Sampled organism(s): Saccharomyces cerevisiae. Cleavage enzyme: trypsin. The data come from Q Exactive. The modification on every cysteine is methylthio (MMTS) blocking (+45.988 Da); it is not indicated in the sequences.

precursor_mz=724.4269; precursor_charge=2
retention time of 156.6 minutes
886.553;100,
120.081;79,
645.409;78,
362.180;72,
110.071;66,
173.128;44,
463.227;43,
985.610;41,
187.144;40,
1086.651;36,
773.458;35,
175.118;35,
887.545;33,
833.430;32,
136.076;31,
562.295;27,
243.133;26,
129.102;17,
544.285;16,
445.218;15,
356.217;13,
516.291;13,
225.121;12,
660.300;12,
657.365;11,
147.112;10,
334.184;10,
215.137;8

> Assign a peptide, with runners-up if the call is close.
(-17.03)-QLHTVLQPFLLR, probability 99%

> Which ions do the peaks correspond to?
110.071 → Imm-H
120.081 → Imm-F
175.118 → y1
225.121 → b2
334.184 → a3
362.180 → b3
445.218 → b4-H2O
463.227 → b4
544.285 → b5-H2O
562.295 → b5
645.409 → y5
657.365 → b6-H2O
773.458 → y6
886.553 → y7
985.610 → y8
1086.651 → y9

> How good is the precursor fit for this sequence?
The m/z should be 724.4246 in theory, so the error is +3.1 ppm.

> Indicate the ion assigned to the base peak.
Ion: y7. m/z: 886.553. Corresponds to the last 7 residues (LQPFLLR), charge 1+.

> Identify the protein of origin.
ISWI chromatin-remodeling complex ATPase ISW1 (ISW1, P38144), residues 400 to 411.